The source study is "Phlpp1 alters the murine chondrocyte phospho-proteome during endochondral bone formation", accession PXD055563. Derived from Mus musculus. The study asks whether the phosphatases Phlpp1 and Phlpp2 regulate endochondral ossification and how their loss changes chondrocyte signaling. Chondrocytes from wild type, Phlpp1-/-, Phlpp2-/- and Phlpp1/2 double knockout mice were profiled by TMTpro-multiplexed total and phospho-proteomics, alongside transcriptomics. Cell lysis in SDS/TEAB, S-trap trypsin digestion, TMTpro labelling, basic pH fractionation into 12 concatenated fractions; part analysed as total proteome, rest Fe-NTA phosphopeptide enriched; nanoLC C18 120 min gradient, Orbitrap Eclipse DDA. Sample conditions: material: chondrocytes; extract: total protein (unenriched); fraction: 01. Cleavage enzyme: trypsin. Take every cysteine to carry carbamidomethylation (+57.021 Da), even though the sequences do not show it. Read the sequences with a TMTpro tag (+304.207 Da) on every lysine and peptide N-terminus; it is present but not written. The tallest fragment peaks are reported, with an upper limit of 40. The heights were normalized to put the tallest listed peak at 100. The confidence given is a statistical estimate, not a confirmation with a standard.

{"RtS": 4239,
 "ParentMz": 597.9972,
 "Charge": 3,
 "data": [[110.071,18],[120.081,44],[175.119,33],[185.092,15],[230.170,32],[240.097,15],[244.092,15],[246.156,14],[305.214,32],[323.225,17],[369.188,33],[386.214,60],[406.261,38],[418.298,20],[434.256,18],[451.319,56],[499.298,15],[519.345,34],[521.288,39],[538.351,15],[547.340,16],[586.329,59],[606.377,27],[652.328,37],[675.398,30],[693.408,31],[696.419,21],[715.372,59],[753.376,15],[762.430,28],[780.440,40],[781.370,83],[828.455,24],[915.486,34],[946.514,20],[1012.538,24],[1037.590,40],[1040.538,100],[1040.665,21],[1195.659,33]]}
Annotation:
175.119 y1
386.214 y4
499.298 y5
586.329 y6
715.372 y7
828.455 y8
915.486 y9
1012.538 y10
406.261 b1
519.345 b2
606.377 b3
693.408 b4
780.440 b5
369.188 y4-NH3
675.398 b4-H2O
762.430 b5-H2O
946.514 b7-H2O
185.092 int SP
305.214 whole tag
First choice: TISSSPSIESLPGGR
P(correct): 99%
Modifications: only the fixed ones; Mass error: -0.1 ppm; Share of listed intensity explained: 49%; Protein: TBC1 domain family member 5 (Tbc1d5, Q80XQ2); Location: 559-573